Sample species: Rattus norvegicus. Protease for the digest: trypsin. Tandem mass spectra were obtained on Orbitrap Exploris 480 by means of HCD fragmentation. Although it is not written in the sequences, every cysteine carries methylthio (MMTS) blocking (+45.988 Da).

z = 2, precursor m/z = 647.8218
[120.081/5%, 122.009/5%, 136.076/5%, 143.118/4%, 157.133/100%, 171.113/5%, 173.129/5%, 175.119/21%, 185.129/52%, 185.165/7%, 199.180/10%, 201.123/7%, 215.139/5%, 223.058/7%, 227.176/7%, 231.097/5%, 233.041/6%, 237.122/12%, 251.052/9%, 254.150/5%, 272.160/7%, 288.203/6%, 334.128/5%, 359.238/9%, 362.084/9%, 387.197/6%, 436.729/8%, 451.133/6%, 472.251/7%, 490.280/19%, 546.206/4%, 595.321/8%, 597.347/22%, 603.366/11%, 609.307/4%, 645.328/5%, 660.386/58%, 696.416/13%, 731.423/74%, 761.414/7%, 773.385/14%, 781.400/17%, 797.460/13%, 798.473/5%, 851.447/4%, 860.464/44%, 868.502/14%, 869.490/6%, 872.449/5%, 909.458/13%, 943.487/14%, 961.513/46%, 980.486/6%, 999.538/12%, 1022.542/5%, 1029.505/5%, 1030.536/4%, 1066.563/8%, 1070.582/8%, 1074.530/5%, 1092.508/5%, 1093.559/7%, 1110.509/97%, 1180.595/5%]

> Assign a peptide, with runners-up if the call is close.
{"AICTEAGLMALR": 0.99}

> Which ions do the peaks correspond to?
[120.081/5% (?), 122.009/5% (?), 136.076/5% (?), 143.118/4% (GL-CO internal), 157.133/100% (a2), 171.113/5% (GL internal), 173.129/5% (?), 175.119/21% (y1), 185.129/52% (b2), 185.165/7% (?), 199.180/10% (?), 201.123/7% (?), 215.139/5% (?), 223.058/7% (CT-CO internal), 227.176/7% (?), 231.097/5% (TE internal), 233.041/6% (CT-H2O internal), 237.122/12% (?), 251.052/9% (CT internal), 254.150/5% (?), 272.160/7% (?), 288.203/6% (y2), 334.128/5% (b3), 359.238/9% (y3), 362.084/9% (?), 387.197/6% (?), 436.729/8% (?), 451.133/6% (CTEA internal), 472.251/7% (y9-H2O++), 490.280/19% (y4), 546.206/4% (b5-H2O), 595.321/8% (?), 597.347/22% (?), 603.366/11% (y5), 609.307/4% (?), 645.328/5% (?), 660.386/58% (y6), 696.416/13% (?), 731.423/74% (y7), 761.414/7% (?), 773.385/14% (?), 781.400/17% (?), 797.460/13% (?), 798.473/5% (?), 851.447/4% (?), 860.464/44% (y8), 868.502/14% (?), 869.490/6% (?), 872.449/5% (?), 909.458/13% (?), 943.487/14% (?), 961.513/46% (y9), 980.486/6% (?), 999.538/12% (?), 1022.542/5% (?), 1029.505/5% (?), 1030.536/4% (?), 1066.563/8% (?), 1070.582/8% (?), 1074.530/5% (?), 1092.508/5% (y10-H2O), 1093.559/7% (?), 1110.509/97% (y10), 1180.595/5% (?)]

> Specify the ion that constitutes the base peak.
The peak at m/z 157.133 comes from a2, that is, the first 2 residues (AI), charge 1+, minus CO.